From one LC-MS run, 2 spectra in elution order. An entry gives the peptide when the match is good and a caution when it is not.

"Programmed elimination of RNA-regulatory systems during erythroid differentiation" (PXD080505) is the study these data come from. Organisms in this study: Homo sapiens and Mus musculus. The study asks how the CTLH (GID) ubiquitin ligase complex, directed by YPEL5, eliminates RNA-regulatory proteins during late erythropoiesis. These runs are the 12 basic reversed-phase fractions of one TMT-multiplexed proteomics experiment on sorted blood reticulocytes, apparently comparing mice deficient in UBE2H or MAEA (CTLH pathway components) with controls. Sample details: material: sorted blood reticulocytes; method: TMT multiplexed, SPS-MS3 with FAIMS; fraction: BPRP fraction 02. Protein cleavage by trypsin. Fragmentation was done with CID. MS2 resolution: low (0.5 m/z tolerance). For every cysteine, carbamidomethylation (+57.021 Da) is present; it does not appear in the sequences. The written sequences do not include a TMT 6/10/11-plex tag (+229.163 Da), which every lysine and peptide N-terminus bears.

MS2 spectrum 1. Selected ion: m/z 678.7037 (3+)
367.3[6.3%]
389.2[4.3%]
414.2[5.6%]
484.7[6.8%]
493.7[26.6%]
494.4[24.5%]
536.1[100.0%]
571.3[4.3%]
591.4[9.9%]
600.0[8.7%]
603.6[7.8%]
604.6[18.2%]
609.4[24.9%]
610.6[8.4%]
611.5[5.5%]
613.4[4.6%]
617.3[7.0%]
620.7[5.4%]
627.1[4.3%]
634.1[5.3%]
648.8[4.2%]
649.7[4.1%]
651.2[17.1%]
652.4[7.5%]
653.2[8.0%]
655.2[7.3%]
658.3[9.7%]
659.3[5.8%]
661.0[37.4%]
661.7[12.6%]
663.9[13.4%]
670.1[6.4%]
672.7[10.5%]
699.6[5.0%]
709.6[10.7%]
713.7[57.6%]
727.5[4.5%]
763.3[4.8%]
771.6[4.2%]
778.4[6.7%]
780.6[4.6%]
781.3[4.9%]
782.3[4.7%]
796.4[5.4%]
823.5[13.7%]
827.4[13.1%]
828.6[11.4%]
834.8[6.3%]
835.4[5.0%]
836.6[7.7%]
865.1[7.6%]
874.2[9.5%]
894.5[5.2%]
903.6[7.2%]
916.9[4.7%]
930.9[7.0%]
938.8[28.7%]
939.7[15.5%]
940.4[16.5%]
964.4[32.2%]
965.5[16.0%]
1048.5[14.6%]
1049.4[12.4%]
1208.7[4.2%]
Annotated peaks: {"y3 +TLR": 389.2, "y5 +VE": 617.3, "y7 +PI": 827.4, "y7(2+)": 414.2, "y8 +H": 964.4, "y10(2+) +PD[Cation:Na]": 600.0, "y12(2+) +IN": 713.7, "b1 +H": 367.3, "b3 +LE": 609.4, "b5 +IN": 836.6, "b7(2+) +PD[Cation:Na]": 536.1, "b8(2+) +H": 604.6, "b9(2+) +P": 653.2, "b10(2+) +I": 709.6, "b12(2+) +VE": 823.5, "b13(2+) +T": 874.2, "parent-18(3+)": 672.7, "b3+i": 610.6, "y8+i": 965.5}
What it could be:
#1 HLEINPDHPIVETLR with a sodium ion in place of a proton (+21.982 Da); the site is not settled | 90%
Neutral mass: 2033.089 Da

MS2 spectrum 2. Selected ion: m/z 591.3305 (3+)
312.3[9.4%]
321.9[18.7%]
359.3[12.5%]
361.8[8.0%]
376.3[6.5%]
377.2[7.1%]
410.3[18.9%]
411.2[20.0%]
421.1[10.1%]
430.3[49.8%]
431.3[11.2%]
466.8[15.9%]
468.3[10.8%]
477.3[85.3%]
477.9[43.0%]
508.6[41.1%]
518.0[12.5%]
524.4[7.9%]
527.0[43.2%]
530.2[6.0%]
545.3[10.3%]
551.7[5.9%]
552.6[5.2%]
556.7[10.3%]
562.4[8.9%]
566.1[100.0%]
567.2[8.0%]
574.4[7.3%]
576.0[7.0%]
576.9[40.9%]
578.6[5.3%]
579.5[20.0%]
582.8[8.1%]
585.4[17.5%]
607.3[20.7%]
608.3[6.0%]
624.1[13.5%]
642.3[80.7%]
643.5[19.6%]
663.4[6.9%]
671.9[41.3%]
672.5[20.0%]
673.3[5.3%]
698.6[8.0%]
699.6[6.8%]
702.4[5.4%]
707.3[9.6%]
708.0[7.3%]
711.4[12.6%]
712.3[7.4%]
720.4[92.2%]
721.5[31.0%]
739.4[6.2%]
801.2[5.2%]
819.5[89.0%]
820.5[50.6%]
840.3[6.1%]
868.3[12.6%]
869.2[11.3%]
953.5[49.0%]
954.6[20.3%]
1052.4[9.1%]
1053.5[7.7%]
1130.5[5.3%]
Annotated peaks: {"y3 +PSR": 359.3, "y4 +A": 430.3, "y5 +D": 545.3, "y6 +P": 642.3, "y6(2+)": 321.9, "y7 +D[Dehydrated]": 739.4, "y8 +T": 840.3, "y8(2+)": 421.1, "y9 +L": 953.5, "y9(2+)": 477.3, "y10 +V": 1052.4, "y10(2+)": 527.0, "b3 +LYT": 607.3, "b4 +L": 720.4, "b5 +V": 819.5, "b5(2+)": 410.3, "b6(2+) +L": 466.8, "b8(2+) +TD[Dehydrated]": 566.1, "b10(2+) +PD": 671.9, "b11(2+) +A": 707.3, "y9-18(2+)": 468.3, "y11-18(2+)": 574.4, "b4-18": 702.4, "b7-18(2+)": 508.6, "b8-18(2+)": 556.7, "b11-18(2+)": 698.6, "parent-18(3+)": 585.4, "y4+i": 431.3, "b3+i": 608.3, "y6+i": 643.5, "b4+i": 721.5, "b5+i": 820.5, "y9+i": 954.6, "y10+i": 1053.5}
What it could be:
#1 LYTLVLTD[Dehydrated]PDAPSR | 45%
#2 LYTLVLT[Dehydrated]DPDAPSR | 40%
Neutral mass: 1770.970 Da